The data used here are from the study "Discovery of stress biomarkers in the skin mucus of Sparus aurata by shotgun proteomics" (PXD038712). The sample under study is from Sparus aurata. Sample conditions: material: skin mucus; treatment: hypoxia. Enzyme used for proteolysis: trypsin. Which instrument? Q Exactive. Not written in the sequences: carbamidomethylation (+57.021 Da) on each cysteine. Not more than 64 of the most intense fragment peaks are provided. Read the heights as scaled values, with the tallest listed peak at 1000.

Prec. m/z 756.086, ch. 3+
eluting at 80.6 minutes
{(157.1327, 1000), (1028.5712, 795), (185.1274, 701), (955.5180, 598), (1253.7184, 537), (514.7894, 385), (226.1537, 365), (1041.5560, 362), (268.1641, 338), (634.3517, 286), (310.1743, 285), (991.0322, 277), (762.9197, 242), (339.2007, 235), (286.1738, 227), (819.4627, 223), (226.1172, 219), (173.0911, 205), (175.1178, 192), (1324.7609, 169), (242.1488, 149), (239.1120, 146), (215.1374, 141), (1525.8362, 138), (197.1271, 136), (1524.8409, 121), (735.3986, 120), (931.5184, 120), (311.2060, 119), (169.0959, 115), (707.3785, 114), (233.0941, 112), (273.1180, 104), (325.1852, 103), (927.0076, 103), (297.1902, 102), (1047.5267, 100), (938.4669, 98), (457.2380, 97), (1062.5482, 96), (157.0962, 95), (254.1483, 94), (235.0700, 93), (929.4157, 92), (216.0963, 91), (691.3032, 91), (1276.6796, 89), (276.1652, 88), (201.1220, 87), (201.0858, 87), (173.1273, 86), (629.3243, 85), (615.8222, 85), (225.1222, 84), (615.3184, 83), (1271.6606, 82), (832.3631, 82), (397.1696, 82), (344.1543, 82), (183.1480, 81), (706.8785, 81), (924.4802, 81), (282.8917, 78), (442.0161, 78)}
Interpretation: ALTAGSQIAEAPKPPVTPGAVYK (99%)
Theoretical neutral mass: 2265.2369 Da
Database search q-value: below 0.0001
Species: Sparus aurata
Order not fixed by the main ion series: A1-L2, S6-Q7, A9-E10, P12-K13, P15-V16, P18-V21, Y22-K23
Fragment matches: 310.1743 y(2), 634.3517 y(6), 735.3986 y(7), 931.5184 y(9), 1028.5712 y(10), 514.7894 y(10)^2, 1253.7184 y(12), 1324.7609 y(13), 1524.8409 y(15), 762.9197 y(15)^2, 819.4627 y(16)^2, 927.0076 y(18)^2, 955.5180 y(19)^2, 991.0322 y(20)^2, 1041.5560 y(21)^2, 185.1274 b(2), 286.1738 b(3), 629.3243 b(7), 268.1641 b(3)-H2O, 339.2007 b(4)-H2O, 924.4802 b(10)-H2O, 157.1327 a(2), 169.0959 internal AP, 173.0911 internal TA, 173.1273 internal VT-CO, 197.1271 internal PV, 201.0858 internal AE, 201.1220 internal VT, 215.1374 internal LT, 216.0963 internal SQ, 226.1172 internal PGA, 226.1537 internal PK, 242.1488 internal QI, 273.1180 internal GSQ, 297.1902 internal APK, 325.1852 internal PGAV, 344.1543 internal AGSQ, 1525.8362 y(15) iso1